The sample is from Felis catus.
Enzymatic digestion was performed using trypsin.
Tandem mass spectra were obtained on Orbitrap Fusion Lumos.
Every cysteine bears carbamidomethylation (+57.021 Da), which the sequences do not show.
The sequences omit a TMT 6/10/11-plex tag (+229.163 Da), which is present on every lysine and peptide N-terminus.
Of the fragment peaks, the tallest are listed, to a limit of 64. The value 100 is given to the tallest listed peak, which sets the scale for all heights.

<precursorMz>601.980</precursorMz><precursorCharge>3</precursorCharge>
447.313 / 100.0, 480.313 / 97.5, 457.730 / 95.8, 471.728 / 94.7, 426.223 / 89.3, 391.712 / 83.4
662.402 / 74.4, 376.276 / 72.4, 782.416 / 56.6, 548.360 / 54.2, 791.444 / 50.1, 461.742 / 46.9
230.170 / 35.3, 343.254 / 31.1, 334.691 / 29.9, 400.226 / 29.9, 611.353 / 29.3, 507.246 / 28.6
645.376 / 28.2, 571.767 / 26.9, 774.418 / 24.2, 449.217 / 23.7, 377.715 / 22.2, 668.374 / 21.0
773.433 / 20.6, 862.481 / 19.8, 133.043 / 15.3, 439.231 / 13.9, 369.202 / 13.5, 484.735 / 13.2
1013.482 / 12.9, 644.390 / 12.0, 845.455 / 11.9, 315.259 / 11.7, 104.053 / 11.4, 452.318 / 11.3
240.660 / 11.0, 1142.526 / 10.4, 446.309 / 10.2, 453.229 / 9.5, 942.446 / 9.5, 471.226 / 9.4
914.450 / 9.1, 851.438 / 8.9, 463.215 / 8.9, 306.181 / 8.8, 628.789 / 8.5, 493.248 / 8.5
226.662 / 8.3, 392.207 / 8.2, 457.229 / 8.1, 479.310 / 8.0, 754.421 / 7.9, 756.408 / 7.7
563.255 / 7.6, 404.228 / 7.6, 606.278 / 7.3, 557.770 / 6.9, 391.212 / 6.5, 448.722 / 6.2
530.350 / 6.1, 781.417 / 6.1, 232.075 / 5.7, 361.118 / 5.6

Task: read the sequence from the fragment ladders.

Precursor m/z 601.980 at 3+ works out to 1802.918 Da neutral mass.

Reading the y ions from the C-terminus, with water plus a proton (19.018) as the start:
y1 376.276: +357.258 = K(+229.16)
y2 447.313: +71.037 = A
y3 548.360: +101.047 = T
y4 662.402: +114.042 = N
y5 791.444: +129.042 = E
y6 862.481: +71.037 = A
The gap from the last y ion to the whole peptide (MH+) is 941.44, which corresponds to an unresolved gap

b ladder, starting at 1.007 for a proton, read from the N-terminus:
b1 343.254: +342.247 = L/I with the terminal +229.16
b2 480.313: +137.059 = H
b3 611.353: +131.040 = M
b4 668.374: +57.021 = G
b5 782.416: +114.042 = N
b6 942.446: +160.030 = C(+57.02)
b7 1013.482: +71.036 = A
b8 1142.526: +129.044 = E

Record: peptide IHMGNCAENTAK, matched; mass 1802.917 Da, calculated. These steps cannot tell L from I.

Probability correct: 0.99
Annotation:
376.276  y1
447.313  y2
548.360  y3
662.402  y4
791.444  y5
862.481  y6
343.254  b1
480.313  b2
240.660  b2++
611.353  b3
306.181  b3++
668.374  b4
334.691  b4++
782.416  b5
391.712  b5++
942.446  b6
471.728  b6++
1013.482  b7
507.246  b7++
1142.526  b8
571.767  b8++
628.789  b9++
530.350  y3-H2O
644.390  y4-H2O
645.376  y4-NH3
773.433  y5-H2O
774.418  y5-NH3
845.455  y6-NH3
463.215  b6-NH3++
563.255  b8-NH3++
315.259  a1
452.318  a2
754.421  a5
914.450  a6
232.075  internal CA
361.118  internal CAE
104.053  imm M
133.043  imm C(cam)
230.170  whole tag